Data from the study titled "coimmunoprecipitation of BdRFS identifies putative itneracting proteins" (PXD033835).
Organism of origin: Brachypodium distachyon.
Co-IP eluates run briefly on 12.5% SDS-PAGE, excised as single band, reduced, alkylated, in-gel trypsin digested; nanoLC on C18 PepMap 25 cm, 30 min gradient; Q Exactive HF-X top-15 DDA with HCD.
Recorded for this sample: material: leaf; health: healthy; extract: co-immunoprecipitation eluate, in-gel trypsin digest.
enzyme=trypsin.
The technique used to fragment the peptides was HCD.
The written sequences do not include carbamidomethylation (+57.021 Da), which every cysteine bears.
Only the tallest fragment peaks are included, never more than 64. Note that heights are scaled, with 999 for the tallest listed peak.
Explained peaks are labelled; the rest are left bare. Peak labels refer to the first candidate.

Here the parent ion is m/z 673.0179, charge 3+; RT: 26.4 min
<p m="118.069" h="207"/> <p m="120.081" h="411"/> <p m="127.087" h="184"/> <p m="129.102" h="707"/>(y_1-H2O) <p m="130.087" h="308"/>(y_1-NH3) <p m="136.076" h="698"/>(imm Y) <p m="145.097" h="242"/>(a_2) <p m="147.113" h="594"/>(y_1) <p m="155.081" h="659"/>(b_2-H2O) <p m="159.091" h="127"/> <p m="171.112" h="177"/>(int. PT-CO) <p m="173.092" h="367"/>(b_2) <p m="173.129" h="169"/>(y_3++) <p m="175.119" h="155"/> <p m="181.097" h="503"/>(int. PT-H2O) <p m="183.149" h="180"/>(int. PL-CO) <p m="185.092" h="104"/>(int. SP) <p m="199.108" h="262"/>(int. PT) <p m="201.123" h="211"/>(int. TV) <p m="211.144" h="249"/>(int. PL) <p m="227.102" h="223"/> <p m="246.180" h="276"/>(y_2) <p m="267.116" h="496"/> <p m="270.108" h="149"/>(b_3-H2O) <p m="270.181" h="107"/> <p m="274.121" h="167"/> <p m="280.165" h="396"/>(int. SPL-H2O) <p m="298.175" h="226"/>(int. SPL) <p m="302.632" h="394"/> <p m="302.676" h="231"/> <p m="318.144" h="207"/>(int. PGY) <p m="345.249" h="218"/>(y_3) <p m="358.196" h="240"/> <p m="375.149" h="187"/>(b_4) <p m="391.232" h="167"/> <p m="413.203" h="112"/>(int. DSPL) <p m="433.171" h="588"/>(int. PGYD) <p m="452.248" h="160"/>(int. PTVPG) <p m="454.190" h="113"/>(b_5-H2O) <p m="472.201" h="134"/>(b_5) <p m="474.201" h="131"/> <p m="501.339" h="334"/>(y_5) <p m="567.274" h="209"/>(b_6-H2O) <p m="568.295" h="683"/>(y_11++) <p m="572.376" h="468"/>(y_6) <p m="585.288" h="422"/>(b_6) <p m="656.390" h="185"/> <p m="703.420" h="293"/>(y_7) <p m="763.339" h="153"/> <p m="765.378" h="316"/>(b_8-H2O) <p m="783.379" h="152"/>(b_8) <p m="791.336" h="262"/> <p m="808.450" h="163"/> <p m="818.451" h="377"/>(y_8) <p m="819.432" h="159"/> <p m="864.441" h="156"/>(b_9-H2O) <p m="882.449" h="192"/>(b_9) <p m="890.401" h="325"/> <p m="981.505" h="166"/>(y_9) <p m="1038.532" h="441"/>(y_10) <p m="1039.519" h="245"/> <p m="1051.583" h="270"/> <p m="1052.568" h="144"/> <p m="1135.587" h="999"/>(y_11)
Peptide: ATDSPLPTVPGYDMAGVVVK
P(correct): 0.99
Modified residues: none
Theoretical neutral mass: 2016.0238 Da
Precursor mass error: +4.0 ppm
Bond coverage: 15 of 19
Taxon: Brachypodium distachyon
Precursor neutral mass: 2016.032 Da
Residues the ladder does not order: A1-T2, D3-S4, P7-T8, G16-V17